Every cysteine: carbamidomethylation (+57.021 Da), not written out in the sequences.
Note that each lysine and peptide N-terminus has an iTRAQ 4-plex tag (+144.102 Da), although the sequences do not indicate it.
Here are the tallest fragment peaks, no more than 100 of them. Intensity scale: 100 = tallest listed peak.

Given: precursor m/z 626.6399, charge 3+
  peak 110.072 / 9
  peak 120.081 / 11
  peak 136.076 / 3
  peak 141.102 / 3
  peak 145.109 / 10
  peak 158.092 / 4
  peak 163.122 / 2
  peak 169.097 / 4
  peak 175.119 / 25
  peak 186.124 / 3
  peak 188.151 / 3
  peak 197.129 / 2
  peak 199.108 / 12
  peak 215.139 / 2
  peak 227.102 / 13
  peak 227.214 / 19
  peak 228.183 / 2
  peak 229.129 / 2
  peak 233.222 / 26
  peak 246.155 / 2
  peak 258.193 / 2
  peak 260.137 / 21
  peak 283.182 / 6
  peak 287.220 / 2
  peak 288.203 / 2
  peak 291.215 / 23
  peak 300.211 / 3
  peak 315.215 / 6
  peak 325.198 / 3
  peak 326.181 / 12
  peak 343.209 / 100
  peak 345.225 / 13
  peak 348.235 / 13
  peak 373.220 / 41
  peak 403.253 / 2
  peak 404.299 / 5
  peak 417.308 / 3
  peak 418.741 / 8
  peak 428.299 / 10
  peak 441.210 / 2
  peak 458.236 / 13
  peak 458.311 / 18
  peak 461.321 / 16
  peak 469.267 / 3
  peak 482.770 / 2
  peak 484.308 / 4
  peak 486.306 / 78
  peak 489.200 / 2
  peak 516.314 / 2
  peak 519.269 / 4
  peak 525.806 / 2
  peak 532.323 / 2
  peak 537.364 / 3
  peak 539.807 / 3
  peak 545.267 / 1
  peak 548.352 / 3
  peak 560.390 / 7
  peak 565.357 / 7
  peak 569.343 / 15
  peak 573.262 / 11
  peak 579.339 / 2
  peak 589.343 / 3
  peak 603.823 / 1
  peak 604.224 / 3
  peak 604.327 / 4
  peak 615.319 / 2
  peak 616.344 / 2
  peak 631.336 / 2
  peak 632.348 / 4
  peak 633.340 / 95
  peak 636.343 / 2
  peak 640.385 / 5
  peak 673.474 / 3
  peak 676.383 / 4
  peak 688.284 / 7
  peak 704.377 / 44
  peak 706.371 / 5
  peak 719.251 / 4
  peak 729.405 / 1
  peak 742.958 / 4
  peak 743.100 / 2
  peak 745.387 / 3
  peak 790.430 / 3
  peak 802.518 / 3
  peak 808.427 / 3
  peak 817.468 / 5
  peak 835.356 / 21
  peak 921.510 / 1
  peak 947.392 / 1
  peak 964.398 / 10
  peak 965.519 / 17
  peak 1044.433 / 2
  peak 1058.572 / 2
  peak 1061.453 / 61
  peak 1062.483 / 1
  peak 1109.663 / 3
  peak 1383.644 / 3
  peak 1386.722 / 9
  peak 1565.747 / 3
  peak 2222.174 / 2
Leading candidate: DLIM(+15.99)ALPEFDDDPAR (99%)
PTMs: oxidation on M4
Elemental formula: C79[13C]3H128N19[15N]O28S
Mass error: -1.1 ppm
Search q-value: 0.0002
Order not shown by the fragments: none
Annotation: 120.08: imm. F | 141.10: PA-CO internal | 145.11: cleaved tag | 158.09: y1-NH3 | 169.10: PA internal | 175.12: y1 | 199.11: PE-CO internal | 227.10: PE internal | 229.13: y2-NH3 | 246.16: y2 | 260.14: b1 | 325.20: y3-H2O | 326.18: y3-NH3 | 343.21: y3 | 345.23: a2 | 373.22: b2 | 441.21: y4-NH3 | 458.24: y4 | 458.31: a3 | 486.31: b3 | 489.20: PEFD internal | 569.34: b4-CH4SO | 573.26: y5 | 604.22: PEFDD internal | 633.34: b4 | 676.38: a5 | 688.28: y6 | 704.38: b5 | 719.25: PEFDDD internal | 817.47: b6 | 835.36: y7 | 964.40: y8 | 1044.43: y9-NH3 | 1061.45: y9
Looks chimeric with: GIIHVGDEIEIVGLK, 3+, precursor 627.38. Ions: 291.22: y1 | 315.22: b2 | 404.30: y2 | 428.30: b3 | 461.32: y3 | 560.39: y4 | 565.36: b4 | 673.47: y5 | 802.52: y6 | 965.52: b8

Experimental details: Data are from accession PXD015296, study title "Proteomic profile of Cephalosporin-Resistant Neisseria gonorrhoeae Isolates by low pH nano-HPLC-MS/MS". Organism: Neisseria gonorrhoeae. Experimental condition: material: cells; medium: GC agar; time: 20 h growth; extract: whole-cell lysate, tryptic peptides; itraq channels: reference strain ATCC 49226 (114) and three cephalosporin-resistant clinical isolates (115, 116, 117). Cleaved with trypsin. Spectrometer: Q Exactive.